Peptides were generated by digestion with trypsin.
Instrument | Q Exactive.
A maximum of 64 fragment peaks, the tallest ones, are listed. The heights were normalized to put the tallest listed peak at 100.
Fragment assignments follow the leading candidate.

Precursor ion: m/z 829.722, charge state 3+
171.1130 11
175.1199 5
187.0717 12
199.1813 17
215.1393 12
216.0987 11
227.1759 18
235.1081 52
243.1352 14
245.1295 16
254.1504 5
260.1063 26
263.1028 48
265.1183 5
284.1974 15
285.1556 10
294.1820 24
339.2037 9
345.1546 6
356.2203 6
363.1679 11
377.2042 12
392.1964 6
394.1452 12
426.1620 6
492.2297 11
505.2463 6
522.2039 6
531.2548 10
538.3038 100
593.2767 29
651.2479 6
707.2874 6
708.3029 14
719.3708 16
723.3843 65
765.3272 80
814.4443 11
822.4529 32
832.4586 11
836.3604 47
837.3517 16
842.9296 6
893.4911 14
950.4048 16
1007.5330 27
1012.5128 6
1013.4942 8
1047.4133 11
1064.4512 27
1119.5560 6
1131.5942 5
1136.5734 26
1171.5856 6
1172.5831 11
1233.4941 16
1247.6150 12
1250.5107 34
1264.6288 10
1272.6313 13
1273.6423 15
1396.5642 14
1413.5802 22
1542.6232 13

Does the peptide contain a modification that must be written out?
None to report.

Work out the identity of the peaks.
171.1130 is GI internal | 187.0717 is GE internal | 199.1813 is IL-CO internal | 215.1393 is LE-CO internal | 216.0987 is SQ internal | 227.1759 is IL internal | 235.1081 is b2 | 243.1352 is LE internal | 284.1974 is GIL internal | 345.1546 is b3-H2O | 356.2203 is LLE internal | 363.1679 is b3 | 377.2042 is y3 | 492.2297 is y4 | 531.2548 is b5-H2O | 593.2767 is y5 | 707.2874 is y13²⁺ | 708.3029 is y6 | 719.3708 is b7 | 765.3272 is y7 | 814.4443 is b8-H2O | 832.4586 is b8 | 836.3604 is y8 | 950.4048 is y9 | 1047.4133 is y10-NH3 | 1064.4512 is y10 | 1233.4941 is y12-NH3 | 1250.5107 is y12 | 1396.5642 is y13-NH3 | 1413.5802 is y13 | 1542.6232 is y14

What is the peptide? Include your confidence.
FSQSVGILLEYGENNAGDTDTEK
Assignment confidence: almost certain
Probable co-eluting peptide: DFMQENAVGQPFFK, 2+, precursor 829.39. Ions: 263.1028 is b2 | 294.1820 is y2 | 394.1452 is b3 | 522.2039 is b4 | 538.3038 is y4 | 651.2479 is b5 | 723.3843 is y6 | 822.4529 is y7 | 893.4911 is y8 | 1007.5330 is y9 | 1136.5734 is y10 | 1264.6288 is y11